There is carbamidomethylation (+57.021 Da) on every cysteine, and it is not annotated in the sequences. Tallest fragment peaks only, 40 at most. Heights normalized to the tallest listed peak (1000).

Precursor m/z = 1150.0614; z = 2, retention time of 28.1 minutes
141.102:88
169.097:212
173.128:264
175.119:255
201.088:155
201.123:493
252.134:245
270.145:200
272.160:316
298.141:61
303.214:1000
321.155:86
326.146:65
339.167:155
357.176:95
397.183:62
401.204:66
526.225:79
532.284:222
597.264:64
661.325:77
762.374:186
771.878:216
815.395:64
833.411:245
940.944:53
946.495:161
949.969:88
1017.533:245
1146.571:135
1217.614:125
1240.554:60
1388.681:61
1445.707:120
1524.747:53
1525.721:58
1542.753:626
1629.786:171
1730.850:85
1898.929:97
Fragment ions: 175.119 is y(1) +R; 303.214 is y(2) +K; 532.284 is y(5) +GGD; 661.325 is y(6) +E; 762.374 is y(7) +T; 833.411 is y(8) +A; 946.495 is y(9) +L; 1017.533 is y(10) +A; 1146.571 is y(11) +E; 1217.614 is y(12) +A; 1388.681 is y(14) +GN; 1445.707 is y(15) +G; 1542.753 is y(16) +P; 771.878 is y(16)^2; 1629.786 is y(17) +S; 815.395 is y(17)^2; 1898.929 is y(20) +PAT; 949.969 is y(20)^2; 201.123 is b(2) +SL; 272.160 is b(3) +A; 401.204 is b(4) +E; 1524.747 is y(16)-H2O; 1525.721 is y(16)-NH3; 173.128 is a(2); 141.102 is internal PA-CO; 169.097 is internal PA; 201.088 is internal AE; 252.134 is internal PAT-H2O; 270.145 is internal PAT; 298.141 is internal AEP; 326.146 is internal PGGN; 357.176 is internal PATS; 397.183 is internal PGGNA; 526.225 is internal PGGNAE
Ranking:
#1 SLAEPATSPGGNAEALATEGGDKR [0.99]
Error: -0.2 ppm; Share of listed intensity explained: 93%; Bond coverage: 17 of 23; Measured neutral mass: 2298.108 Da

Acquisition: Sample details: run type: standard. The fragments were produced by HCD. Sample: chemically synthesised peptides.